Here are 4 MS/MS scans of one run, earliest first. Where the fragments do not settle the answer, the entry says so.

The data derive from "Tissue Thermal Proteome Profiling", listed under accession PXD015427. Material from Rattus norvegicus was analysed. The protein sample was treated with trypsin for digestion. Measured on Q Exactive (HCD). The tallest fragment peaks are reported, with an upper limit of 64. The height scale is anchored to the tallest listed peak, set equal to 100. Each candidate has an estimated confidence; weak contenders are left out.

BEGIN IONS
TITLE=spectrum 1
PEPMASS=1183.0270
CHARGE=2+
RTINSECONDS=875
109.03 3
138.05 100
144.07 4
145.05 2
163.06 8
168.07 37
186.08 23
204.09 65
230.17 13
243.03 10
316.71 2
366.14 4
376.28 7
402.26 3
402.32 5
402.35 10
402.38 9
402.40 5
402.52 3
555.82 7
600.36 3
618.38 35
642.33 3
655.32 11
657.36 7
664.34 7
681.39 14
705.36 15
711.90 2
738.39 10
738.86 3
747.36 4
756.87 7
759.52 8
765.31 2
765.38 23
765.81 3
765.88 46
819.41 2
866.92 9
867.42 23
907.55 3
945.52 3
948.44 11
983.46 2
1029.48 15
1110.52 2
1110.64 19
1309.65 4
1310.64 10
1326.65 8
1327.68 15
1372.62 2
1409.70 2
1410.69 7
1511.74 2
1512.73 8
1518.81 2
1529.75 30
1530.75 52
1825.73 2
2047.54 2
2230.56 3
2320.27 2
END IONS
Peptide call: no confident match

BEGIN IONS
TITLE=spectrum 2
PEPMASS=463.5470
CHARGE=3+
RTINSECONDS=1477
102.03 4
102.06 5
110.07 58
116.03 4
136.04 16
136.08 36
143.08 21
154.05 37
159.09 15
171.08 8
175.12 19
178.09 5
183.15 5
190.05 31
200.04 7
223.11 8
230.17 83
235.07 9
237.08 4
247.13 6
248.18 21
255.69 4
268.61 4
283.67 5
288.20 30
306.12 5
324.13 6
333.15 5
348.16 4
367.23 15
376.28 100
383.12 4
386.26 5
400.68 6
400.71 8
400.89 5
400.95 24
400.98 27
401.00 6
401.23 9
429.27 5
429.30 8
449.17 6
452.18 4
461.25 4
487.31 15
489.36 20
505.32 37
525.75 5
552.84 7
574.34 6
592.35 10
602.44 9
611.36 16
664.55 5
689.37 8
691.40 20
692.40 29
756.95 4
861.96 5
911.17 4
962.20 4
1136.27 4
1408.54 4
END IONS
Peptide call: unassigned

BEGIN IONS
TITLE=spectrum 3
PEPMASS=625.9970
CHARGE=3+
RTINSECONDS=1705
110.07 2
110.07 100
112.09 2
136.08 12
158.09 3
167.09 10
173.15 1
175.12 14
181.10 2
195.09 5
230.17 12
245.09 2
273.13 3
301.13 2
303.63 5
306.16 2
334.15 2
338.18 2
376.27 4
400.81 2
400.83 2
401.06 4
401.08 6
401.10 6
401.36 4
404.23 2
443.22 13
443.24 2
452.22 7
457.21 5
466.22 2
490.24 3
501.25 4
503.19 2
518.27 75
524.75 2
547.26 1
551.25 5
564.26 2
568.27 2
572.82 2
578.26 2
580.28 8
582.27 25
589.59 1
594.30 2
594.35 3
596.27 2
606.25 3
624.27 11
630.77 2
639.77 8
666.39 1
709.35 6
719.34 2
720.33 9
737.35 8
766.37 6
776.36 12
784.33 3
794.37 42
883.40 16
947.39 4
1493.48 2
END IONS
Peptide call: none found

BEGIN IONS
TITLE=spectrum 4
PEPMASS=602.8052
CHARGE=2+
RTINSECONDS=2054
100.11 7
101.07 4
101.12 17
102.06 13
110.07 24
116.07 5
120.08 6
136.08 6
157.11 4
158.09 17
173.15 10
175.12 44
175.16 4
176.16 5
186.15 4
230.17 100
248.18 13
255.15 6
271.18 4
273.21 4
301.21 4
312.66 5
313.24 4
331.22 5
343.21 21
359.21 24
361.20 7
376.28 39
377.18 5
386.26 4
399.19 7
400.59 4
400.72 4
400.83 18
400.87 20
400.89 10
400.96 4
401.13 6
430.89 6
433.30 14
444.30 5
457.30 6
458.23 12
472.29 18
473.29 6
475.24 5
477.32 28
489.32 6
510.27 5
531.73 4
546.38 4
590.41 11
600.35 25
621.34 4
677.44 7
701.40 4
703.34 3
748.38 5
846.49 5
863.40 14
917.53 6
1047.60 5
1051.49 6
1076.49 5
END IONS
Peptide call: unassigned